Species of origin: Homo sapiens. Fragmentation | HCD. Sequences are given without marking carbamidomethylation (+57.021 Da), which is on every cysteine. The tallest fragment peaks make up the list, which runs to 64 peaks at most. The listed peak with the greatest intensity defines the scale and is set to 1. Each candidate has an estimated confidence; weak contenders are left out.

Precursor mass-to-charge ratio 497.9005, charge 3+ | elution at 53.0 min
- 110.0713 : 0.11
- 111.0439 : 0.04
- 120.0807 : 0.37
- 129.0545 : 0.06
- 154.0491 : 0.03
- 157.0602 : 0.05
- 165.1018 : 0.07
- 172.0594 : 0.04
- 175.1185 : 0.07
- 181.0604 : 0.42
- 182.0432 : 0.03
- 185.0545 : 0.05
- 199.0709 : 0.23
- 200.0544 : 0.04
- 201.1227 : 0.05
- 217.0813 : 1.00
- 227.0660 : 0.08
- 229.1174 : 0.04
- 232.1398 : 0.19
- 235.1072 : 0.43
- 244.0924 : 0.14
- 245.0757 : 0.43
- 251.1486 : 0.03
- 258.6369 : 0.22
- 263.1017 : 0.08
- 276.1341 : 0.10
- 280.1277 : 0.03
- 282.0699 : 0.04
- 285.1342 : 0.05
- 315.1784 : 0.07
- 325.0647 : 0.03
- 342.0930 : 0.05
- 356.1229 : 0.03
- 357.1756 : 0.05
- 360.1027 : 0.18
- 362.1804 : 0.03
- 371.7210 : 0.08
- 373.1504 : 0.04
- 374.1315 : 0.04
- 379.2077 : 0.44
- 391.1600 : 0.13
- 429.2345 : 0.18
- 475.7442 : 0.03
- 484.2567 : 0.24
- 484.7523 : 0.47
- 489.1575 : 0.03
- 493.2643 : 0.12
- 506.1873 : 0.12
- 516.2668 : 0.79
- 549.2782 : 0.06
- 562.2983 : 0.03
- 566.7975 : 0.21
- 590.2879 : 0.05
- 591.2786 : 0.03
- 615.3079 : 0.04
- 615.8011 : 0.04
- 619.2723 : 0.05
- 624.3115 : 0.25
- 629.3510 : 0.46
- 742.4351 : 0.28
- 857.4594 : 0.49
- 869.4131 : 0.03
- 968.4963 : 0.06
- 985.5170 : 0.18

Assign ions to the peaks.
- imm. H, 110.0713
- imm. F, 120.0807
- y1, 175.1185
- internal-DL-CO, 201.1227
- a2, 217.0813
- b2-H2O, 227.0660
- internal-DL, 229.1174
- y2, 232.1398
- internal-DF-CO, 235.1072
- internal-QD, 244.0924
- b2, 245.0757
- internal-LH, 251.1486
- y4++, 258.6369
- internal-DF, 263.1017
- internal-FQ, 276.1341
- internal-HF, 285.1342
- y5++, 315.1784
- b3-H2O, 342.0930
- internal-QDL, 357.1756
- b3, 360.1027
- y3-NH3, 362.1804
- y6++, 371.7210
- y3, 379.2077
- internal-DFQ, 391.1600
- y7++, 429.2345
- y8-H2O++, 484.2567
- y8-NH3++, 484.7523
- b4-H2O, 489.1575
- y8++, 493.2643
- internal-DFQD, 506.1873
- y4, 516.2668
- y9++, 566.7975
- y10-H2O++, 615.3079
- y10-NH3++, 615.8011
- y10++, 624.3115
- y5, 629.3510
- y6, 742.4351
- y7, 857.4594
- y8-NH3, 968.4963
- y8, 985.5170

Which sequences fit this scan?
- DEDFQDLLHFGR: 99%

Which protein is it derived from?
WD repeat-containing protein 20 (WDR20, Q8TBZ3), residues 331 to 342.